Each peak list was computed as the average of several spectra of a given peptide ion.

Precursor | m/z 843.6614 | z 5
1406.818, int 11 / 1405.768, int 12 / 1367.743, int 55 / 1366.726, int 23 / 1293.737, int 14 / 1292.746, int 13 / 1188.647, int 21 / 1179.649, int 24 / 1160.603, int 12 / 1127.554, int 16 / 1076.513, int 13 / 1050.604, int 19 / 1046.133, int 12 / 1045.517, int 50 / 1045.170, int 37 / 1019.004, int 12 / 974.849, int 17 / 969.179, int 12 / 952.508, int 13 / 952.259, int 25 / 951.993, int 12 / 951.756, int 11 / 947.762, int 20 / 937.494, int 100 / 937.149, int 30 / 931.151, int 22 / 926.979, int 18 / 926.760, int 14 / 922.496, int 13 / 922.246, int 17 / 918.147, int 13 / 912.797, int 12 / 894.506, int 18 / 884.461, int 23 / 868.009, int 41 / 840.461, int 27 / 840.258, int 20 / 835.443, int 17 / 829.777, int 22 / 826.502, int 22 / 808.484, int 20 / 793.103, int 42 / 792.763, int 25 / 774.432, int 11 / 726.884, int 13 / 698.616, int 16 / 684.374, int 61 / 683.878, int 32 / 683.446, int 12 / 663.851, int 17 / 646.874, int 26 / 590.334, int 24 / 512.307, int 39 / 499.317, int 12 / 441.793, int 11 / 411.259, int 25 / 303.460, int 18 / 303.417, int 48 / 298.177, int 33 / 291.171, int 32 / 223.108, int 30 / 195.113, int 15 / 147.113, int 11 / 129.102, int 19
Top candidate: SPLLTPEKAIELLGTM(ox)QGGYNIHPLIDALDDAKLAPIAAK
How sure: strong
PTMs: oxidation on M16
Chemical formula: C190H313N47O58S
Calculated monoisotopic mass: 4213.2708 Da
Protein match: Aconitate hydratase B (acnB, P36683)
Position in protein: 78-117
Fragment ions: y1-H2O+ (129.102), y1+ (147.113), b3+ (298.177), b4+ (411.259), y9++ (441.793), y5+ (499.317), b5+ (512.307), b11++ (590.334), b12++ (646.874), y7+ (683.446), y23+++ (792.763), y23+++ isotope (793.103), y24+++ (835.443), precursor-NH3^5 (840.258), precursor-NH3^5 isotope (840.461), y17++ (868.009), y25+++ (884.461), y26+++ (918.147), y27+++ (937.149), y28+++ (974.849), b10+ (1050.604), b11+ (1179.649), y23++ (1188.647), b12+ (1292.746), b12+ isotope (1293.737), y26-H2O++ (1367.743)

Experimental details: Taxonomy: Escherichia coli. Precursors were fragmented using HCD.